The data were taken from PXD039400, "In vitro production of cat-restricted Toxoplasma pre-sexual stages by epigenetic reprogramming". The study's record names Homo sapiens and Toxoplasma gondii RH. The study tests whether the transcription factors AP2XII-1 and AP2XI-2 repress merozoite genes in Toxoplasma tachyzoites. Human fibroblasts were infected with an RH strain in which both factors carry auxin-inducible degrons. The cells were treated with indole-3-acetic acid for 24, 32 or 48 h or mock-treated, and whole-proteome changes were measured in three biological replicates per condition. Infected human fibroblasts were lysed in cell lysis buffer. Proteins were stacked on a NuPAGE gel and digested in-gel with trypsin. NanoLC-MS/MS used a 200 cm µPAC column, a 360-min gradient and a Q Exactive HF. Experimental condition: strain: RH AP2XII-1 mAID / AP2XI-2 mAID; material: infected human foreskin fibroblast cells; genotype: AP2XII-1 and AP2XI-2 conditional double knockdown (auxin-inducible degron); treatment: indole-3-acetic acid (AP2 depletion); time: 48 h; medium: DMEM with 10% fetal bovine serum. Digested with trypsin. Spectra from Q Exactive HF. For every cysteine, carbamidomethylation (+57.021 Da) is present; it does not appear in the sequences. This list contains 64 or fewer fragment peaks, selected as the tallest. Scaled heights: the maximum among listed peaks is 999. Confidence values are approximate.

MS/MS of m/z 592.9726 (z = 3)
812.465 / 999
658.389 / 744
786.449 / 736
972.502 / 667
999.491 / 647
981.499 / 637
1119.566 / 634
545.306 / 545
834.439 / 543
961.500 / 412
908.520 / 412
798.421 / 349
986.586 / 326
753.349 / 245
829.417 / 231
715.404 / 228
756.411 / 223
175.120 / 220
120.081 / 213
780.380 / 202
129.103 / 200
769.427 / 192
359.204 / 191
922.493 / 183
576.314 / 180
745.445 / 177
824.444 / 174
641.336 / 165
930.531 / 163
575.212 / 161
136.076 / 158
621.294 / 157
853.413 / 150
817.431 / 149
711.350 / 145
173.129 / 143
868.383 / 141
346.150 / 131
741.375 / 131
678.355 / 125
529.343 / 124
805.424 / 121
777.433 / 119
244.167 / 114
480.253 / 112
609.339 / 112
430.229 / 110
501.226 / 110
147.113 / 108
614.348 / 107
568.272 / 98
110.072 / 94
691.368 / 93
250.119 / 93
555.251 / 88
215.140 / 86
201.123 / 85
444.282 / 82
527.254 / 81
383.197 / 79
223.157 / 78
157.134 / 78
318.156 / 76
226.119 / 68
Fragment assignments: 175.120 = y1 +R | 359.204 = y3 +PS | 545.306 = y5 +SV | 658.389 = y6 +L | 715.404 = y7 +G | 812.465 = y8 +P | 972.502 = y9 +C | 1119.566 = y10 +F | 157.134 = a2 | 120.081 = imm. F
Hits:
1. ALTEDKFCPGLSVPSR (firm, 99%)
Calculated mass: 1775.8876 Da
Intensity explained: 31%
Cleavages seen: 8 of 15
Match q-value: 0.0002
Taxon: Toxoplasma gondii
Precursor neutral mass: 1775.896 Da